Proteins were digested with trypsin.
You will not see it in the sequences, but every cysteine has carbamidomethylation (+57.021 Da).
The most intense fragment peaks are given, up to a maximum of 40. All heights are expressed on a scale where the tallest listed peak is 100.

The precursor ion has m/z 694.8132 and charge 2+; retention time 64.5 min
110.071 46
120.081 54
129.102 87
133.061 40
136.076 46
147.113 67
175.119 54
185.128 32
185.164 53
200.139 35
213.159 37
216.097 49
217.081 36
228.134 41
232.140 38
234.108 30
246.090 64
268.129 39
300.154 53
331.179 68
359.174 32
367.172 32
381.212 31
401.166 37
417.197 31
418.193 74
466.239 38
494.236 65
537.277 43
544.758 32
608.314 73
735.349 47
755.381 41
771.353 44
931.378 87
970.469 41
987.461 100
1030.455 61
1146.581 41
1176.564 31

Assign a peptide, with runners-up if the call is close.
MGGLVCTSSN[Deamidated]AYK [high, 95%]

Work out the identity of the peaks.
y1-18 (129.10), Imm-Y (136.08), y1 (147.11), int GGL (228.13), b3 (246.09), a4 (331.18), b4 (359.17), y3 (381.21), y7 (771.35), y8 (931.38), y9 (1030.46)

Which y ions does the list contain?
y1, y3, y7, y8 and y9.